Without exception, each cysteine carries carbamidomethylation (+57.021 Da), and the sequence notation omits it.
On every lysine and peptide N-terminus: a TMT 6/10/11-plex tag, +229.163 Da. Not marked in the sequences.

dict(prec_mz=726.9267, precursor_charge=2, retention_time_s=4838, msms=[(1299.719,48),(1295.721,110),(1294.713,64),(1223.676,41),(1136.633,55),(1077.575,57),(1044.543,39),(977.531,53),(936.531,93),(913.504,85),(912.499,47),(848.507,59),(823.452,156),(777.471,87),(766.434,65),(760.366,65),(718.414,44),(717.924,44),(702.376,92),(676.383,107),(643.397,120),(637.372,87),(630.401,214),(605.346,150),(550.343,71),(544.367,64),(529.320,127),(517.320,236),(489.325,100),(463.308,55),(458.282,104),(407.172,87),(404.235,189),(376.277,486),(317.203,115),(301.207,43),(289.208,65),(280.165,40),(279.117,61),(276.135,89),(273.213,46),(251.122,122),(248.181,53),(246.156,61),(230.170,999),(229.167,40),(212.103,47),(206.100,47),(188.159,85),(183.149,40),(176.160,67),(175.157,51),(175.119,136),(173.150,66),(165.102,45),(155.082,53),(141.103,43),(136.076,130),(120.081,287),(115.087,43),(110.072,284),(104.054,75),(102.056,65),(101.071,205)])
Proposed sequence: SSIIFAGGDK (confidence 0.99)
PTMs: only the fixed ones
Molecular formula: C60[13C]8H111N13[15N]2O19
Cleavages seen: 7 of 9
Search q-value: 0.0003
Source protein: Neuronal growth regulator 1 (NEGR1, A0A8I3MTL7)
Protein's organism: Canis lupus
Measured neutral mass: 1451.839 Da
Ion assignments: 230.170: cleaved tag, 376.277: y1, 120.081: Imm-F, 517.320: b3, 630.401: b4, 404.235: b2, 823.452: y6, 605.346: y4, 317.203: b1, 676.383: y5, 489.325: a3, 936.531: y7, 276.135: internal FAG, 777.471: b5, 289.208: a1, 848.507: b6, 1077.575: b9, 718.414: precursor-NH3++, 717.924: precursor-H2O++

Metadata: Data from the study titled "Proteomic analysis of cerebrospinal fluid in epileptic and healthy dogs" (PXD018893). This sample is of Canis lupus familiaris origin. Sample conditions: material: cerebrospinal fluid. Proteins were proteolysed with trypsin. Tandem mass spectra were obtained on Q Exactive Plus.